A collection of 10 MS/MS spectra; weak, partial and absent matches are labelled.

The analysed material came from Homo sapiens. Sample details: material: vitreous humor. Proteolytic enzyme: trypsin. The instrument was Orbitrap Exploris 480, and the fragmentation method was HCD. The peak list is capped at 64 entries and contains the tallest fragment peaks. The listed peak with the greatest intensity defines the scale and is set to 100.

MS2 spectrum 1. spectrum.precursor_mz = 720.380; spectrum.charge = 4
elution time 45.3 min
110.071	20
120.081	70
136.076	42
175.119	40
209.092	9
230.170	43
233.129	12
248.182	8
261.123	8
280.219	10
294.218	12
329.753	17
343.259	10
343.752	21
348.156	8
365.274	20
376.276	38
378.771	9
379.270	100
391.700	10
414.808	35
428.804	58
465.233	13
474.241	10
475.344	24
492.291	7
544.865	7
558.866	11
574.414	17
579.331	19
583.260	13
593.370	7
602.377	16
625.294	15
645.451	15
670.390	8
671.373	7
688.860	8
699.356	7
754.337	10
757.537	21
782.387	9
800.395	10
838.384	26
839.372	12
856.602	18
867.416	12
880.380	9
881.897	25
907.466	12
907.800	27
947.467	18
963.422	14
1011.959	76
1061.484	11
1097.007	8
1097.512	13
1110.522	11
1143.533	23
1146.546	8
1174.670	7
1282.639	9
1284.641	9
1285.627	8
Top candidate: [+229.1629]-K[+229.1629]VAVPYSPAAGVDFELESFSER with a sodium ion in place of a proton (+21.982 Da) (unlocalised)
Estimated confidence: high
Labelled peaks: y1 (175.119), y5 (625.294), y6 (754.337), y7 (867.416), y9 (1143.533), y15^2+ (838.384), y16^2+ (881.897), y17^2+ (963.422), y18^2+ (1011.959), y19^2+ (1061.484), y20^2+ (1097.007), y21^2+ (1146.546), b1^2+ (294.218), b2^2+ (343.752), b3 (757.537), b3^2+ (379.270), b4 (856.602), b4^2+ (428.804), b6^2+ (558.866), b7^2+ (602.377), y4-NH3^2+ (261.123), b7-H2O^2+ (593.370), int. PYS (348.156), immonium F (120.081), immonium Y (136.076), intact tag (230.170), y20^2+ isotope (1097.512)

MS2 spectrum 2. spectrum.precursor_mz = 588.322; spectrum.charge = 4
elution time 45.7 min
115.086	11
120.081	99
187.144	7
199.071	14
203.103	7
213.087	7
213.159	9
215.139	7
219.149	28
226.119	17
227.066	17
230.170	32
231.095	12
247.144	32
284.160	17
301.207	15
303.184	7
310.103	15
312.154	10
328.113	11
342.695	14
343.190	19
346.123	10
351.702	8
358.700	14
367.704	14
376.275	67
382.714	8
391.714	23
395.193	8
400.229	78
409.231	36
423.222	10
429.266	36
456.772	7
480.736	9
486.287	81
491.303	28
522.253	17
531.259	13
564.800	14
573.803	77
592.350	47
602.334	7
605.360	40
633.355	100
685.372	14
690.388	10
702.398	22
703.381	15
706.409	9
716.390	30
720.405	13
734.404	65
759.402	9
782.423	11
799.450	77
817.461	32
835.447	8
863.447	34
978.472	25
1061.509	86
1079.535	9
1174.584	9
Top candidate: unidentified

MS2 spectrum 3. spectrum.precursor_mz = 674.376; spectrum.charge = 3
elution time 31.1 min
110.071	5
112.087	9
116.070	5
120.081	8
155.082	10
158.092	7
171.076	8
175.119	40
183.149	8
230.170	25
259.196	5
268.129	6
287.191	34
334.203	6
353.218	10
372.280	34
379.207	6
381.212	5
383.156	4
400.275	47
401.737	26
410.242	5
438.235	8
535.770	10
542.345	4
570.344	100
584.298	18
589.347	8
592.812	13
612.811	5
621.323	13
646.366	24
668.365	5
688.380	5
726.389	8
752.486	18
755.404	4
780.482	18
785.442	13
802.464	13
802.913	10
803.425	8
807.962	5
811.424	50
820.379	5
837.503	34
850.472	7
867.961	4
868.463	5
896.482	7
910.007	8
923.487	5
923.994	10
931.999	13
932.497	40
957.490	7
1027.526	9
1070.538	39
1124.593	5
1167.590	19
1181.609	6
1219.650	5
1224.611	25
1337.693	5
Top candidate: [+229.1629]-GLP[+15.9949]GPLGPP[+15.9949]GDRGPIGFR
Estimated confidence: moderate
Labelled peaks: y1 (175.119), y3 (379.207), y5 (589.347), y6 (646.366), y7 (802.464), y7^2+ (401.737), y11^2+ (592.812), y12^2+ (621.323), y14^2+ (726.389), y16^2+ (811.424), y17^2+ (867.961), b1 (287.191), b2 (400.275), b4 (570.344), b6 (780.482), b7 (837.503), b11 (1219.650), b12^2+ (688.380), b16^2+ (850.472), y1-NH3 (158.092), y7-NH3 (785.442), y9-NH3 (957.490), y10-NH3 (1070.538), y10-NH3^2+ (535.770), y11-NH3 (1167.590), y11-NH3^2+ (584.298), y12-NH3 (1224.611), y12-NH3^2+ (612.811), y13-NH3 (1337.693), y16-NH3^2+ (802.913), a1 (259.196), a2 (372.280), a6 (752.486), parent-H2O^3+ (668.365), int. GP (155.082), int. P[+15.9949]G (171.076), int. P[+15.9949]GP (268.129), int. LP[+15.9949]GP (381.212), int. PP[+15.9949]GD (383.156), int. P[+15.9949]GPLG (438.235), immonium R-NH3 (112.087), immonium F (120.081), intact tag (230.170), y17^2+ isotope (868.463)

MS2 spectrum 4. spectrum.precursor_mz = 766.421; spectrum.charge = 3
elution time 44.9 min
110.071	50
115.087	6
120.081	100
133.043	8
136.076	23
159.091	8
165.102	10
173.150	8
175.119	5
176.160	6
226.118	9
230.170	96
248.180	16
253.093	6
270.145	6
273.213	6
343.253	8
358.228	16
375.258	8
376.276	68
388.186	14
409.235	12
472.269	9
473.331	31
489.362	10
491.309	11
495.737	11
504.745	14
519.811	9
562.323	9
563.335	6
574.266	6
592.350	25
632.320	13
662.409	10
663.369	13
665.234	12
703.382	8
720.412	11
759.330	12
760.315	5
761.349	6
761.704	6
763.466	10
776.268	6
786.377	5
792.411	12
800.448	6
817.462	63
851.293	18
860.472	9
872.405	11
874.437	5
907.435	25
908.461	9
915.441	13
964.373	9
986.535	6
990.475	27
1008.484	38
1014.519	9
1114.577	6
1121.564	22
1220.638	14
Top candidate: [+229.1629]-QGFTEDTIVFLPQTDK[+229.1629]
Estimated confidence: very high
Labelled peaks: y1 (376.276), y2 (491.309), y3 (592.350), y4 (720.412), y5 (817.462), y5^2+ (409.235), b1 (358.228), b3 (562.323), b4 (663.369), b5 (792.411), b6 (907.435), b7 (1008.484), b8 (1121.564), b9 (1220.638), y4-NH3 (703.382), b7-H2O (990.475), int. PQ (226.118), immonium F (120.081), intact tag (230.170)

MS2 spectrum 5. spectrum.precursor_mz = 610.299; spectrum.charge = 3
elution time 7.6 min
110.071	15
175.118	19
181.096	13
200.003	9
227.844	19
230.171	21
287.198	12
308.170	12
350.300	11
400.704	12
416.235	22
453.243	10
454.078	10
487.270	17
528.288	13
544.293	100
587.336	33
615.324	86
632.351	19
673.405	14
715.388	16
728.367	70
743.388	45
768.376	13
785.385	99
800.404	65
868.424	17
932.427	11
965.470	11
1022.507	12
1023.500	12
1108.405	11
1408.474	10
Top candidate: [+229.1629]-GEAGAQGPM[+15.9949]GP[+15.9949]SGPAGAR
Estimated confidence: low
Labelled peaks: y1 (175.118), y6 (528.288), y8 (728.367), y9 (785.385), y10 (932.427), b2 (416.235), b3 (487.270), b4 (544.293), b5 (615.324), b6 (743.388), b7 (800.404), y10-CH4SO (868.424), a5 (587.336), a6 (715.388), intact tag (230.171)

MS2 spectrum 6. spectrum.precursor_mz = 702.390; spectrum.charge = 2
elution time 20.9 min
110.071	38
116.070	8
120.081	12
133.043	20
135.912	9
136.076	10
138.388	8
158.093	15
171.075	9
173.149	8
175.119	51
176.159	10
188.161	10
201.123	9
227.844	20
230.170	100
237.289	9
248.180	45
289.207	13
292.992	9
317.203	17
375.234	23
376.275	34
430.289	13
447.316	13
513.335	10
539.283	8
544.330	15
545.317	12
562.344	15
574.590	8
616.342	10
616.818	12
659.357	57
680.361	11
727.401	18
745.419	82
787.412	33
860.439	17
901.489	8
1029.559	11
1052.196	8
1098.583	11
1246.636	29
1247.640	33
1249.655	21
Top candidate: [+229.1629]-SLNN[+0.9840]QIESIR
Estimated confidence: very high
Labelled peaks: y1 (175.119), y3 (375.234), y6 (745.419), y7 (860.439), b1 (317.203), b2 (430.289), b3 (544.330), b4 (659.357), b5 (787.412), b7 (1029.559), y1-NH3 (158.093), y6-H2O (727.401), b8-H2O (1098.583), a1 (289.207), intact tag (230.170)

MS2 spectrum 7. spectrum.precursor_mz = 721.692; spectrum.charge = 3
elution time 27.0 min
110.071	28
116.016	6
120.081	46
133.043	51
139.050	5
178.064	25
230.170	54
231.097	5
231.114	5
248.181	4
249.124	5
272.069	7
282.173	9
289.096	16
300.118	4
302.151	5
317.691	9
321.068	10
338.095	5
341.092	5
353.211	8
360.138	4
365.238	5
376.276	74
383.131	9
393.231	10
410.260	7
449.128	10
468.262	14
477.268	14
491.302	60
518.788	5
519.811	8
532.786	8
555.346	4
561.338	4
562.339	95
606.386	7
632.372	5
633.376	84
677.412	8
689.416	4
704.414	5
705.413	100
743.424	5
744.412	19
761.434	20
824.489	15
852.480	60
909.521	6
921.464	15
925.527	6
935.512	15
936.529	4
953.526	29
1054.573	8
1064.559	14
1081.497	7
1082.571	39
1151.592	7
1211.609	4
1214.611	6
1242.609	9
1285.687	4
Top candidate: [+229.1629]-YK[+42.0106]AAFTEC[+57.0215]C[+57.0215]QAADK[+229.1629]
Estimated confidence: high
Labelled peaks: y1 (376.276), y2 (491.302), y3 (562.339), y4 (633.376), y5 (761.434), y6 (921.464), y7 (1081.497), b1 (393.231), b2^2+ (282.173), b3^2+ (317.691), b4 (705.413), b4^2+ (353.211), b5 (852.480), b6 (953.526), b6^2+ (477.268), b7 (1082.571), b8 (1242.609), y5-H2O (743.424), y5-NH3 (744.412), b6-H2O (935.512), b6-H2O^2+ (468.262), b7-H2O (1064.559), b7-H2O^2+ (532.786), a1 (365.238), a3 (606.386), a5 (824.489), a7 (1054.573), a8 (1214.611), int. TE (231.097), int. FT-H2O (231.114), int. FT (249.124), int. C[+57.0215]Q (289.096), int. C[+57.0215]C[+57.0215] (321.068), int. C[+57.0215]C[+57.0215]Q (449.128), immonium F (120.081), immonium C(cam) (133.043), intact tag (230.170)

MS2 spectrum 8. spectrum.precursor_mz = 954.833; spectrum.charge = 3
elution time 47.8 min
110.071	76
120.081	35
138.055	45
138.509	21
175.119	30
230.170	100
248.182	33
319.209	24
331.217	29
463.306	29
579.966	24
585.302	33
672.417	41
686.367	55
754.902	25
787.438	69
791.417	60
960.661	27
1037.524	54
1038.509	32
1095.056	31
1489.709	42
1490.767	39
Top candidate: [+229.1629]-TILDDLRAEDHFSVIDFNQNIR with an M+2 precursor
Estimated confidence: high
Labelled peaks: y1 (175.119), y6 (791.417), y17^2+ (1037.524), y18^2+ (1095.056), b1 (331.217), b4 (672.417), b5 (787.438), b10^2+ (686.367), b11^2+ (754.902), b11-H2O (1490.767), immonium H (110.071), immonium F (120.081), intact tag (230.170)

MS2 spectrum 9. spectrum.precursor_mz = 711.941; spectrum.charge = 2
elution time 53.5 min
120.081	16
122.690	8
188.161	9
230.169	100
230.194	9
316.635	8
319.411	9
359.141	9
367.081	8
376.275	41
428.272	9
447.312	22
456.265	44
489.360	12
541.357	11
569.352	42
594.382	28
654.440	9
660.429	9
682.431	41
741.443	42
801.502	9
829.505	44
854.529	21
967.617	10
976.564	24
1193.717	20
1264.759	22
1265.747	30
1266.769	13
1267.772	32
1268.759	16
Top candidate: [+229.1629]-PELLFFAK[+229.1629]
Estimated confidence: very high
Labelled peaks: y1 (376.275), y2 (447.312), y3 (594.382), y4 (741.443), y5 (854.529), y6 (967.617), b2 (456.265), b3 (569.352), b4 (682.431), b5 (829.505), b6 (976.564), a2 (428.272), a3 (541.357), a4 (654.440), a5 (801.502), immonium F (120.081), intact tag (230.169)

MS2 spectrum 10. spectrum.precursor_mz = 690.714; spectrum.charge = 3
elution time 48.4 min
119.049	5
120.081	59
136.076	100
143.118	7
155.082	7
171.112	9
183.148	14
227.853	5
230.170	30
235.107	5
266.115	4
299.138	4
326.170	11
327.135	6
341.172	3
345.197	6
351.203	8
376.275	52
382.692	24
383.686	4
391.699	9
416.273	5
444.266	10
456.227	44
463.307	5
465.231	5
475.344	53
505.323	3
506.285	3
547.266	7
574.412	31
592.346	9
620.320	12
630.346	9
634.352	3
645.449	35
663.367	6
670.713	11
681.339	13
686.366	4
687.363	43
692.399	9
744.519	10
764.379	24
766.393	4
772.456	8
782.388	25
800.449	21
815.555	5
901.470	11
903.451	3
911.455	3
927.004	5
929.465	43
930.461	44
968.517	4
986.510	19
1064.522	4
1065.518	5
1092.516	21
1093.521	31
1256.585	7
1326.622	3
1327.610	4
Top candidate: [+229.1629]-E[-18.0106]DPQTFYYAVAVVK[+229.1629]
Estimated confidence: low
Other possibilities: [+229.1629]-ED[-18.0106]PQTFYYAVAVVK[+229.1629] (low)
Same sequence; the site is what is uncertain.
Labelled peaks under the best match: y1 (376.275), y2 (475.344), y3 (574.412), y4 (645.449), y5 (744.519), y6 (815.555), b2 (456.227), b4 (681.339), b5 (782.388), b7 (1092.516), b9 (1326.622), b5-H2O (764.379), a7 (1064.522), int. AV-CO (143.118), int. AV (171.112), int. YA (235.107), int. YY-CO (299.138), int. YY (327.135), immonium F (120.081), immonium Y (136.076), intact tag (230.170), a7 isotope (1065.518)